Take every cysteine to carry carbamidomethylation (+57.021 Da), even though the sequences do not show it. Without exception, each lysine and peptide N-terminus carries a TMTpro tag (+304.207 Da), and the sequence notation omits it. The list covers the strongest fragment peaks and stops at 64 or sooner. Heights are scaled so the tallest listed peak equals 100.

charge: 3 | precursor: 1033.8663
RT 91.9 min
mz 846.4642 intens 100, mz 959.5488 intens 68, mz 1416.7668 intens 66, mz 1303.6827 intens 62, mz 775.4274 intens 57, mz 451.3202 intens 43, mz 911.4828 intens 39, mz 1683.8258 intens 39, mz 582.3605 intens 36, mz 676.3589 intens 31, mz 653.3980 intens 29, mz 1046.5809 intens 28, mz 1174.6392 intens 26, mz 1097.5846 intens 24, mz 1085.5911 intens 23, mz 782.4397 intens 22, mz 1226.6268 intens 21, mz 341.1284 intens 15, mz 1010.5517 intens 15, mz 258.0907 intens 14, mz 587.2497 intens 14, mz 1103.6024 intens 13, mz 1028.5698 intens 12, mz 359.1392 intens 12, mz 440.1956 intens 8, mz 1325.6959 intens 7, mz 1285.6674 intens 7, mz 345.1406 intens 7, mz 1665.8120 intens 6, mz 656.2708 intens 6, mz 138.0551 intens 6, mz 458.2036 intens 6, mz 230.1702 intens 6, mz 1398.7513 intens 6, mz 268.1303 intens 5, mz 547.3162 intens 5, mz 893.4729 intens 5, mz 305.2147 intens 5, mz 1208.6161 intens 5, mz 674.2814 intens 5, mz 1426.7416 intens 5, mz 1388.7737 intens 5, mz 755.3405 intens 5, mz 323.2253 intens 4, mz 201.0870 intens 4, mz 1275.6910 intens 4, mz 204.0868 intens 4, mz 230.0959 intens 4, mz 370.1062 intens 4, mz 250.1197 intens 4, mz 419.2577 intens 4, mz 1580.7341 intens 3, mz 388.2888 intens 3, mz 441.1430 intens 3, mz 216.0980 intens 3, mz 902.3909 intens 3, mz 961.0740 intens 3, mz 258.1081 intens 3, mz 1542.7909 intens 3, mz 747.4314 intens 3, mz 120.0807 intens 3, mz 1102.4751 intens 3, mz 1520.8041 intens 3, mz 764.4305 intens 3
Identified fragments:
m/z 451.3202: y1 +K
m/z 582.3605: y2 +M
m/z 653.3980: y3 +A
m/z 782.4397: y4 +E
m/z 911.4828: y5 +E
m/z 1010.5517: y6 +V
m/z 1097.5846: y7 +S
m/z 1226.6268: y8 +E
m/z 1325.6959: y9 +V
m/z 1426.7416: y10 +T
m/z 1683.8258: y12 +PC
m/z 419.2577: b1 +N
m/z 547.3162: b2 +Q
m/z 676.3589: b3 +E
m/z 775.4274: b4 +V
m/z 846.4642: b5 +A
m/z 959.5488: b6 +L
m/z 1046.5809: b7 +S
m/z 1103.6024: b8 +G
m/z 1174.6392: b9 +A
m/z 1303.6827: b10 +E
m/z 1416.7668: b11 +L
m/z 764.4305: y4-H2O
m/z 893.4729: y5-H2O
m/z 1208.6161: y8-H2O
m/z 1665.8120: y12-H2O
m/z 1028.5698: b7-H2O
m/z 1085.5911: b8-H2O
m/z 1285.6674: b10-H2O
m/z 1398.7513: b11-H2O
m/z 747.4314: a4
m/z 1275.6910: a10
m/z 1388.7737: a11
m/z 201.0870: internal AE
m/z 216.0980: internal SGA
m/z 230.0959: internal PC-CO
m/z 258.0907: internal PC
m/z 258.1081: internal QE
m/z 341.1284: internal PCT-H2O
m/z 345.1406: internal SGAE
m/z 359.1392: internal PCT
m/z 458.2036: internal PCTV
m/z 587.2497: internal PCTVE
m/z 674.2814: internal PCTVES
m/z 305.2147: tag ion
Interpretation: NQEVALSGAELPCTVESVEEAMK
Est. probability: 0.99
Calculated mass: 3098.5761 Da | Error: +0.3 ppm | Share of listed intensity explained: 92% | Residues whose order the peaks leave open: P12-C13

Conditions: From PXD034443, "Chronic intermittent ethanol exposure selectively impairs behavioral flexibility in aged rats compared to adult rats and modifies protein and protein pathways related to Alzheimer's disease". The biological material was derived from Rattus norvegicus. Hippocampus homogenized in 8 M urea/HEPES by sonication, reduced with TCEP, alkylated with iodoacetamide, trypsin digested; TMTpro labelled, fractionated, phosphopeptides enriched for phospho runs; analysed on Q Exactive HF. Experimental condition: material: hippocampus; time: young adult (8 weeks old at start); tmt mix: ethanol gavage and water gavage rats; fraction: 14. Enzyme: trypsin. Analysis was carried out on Q Exactive HF.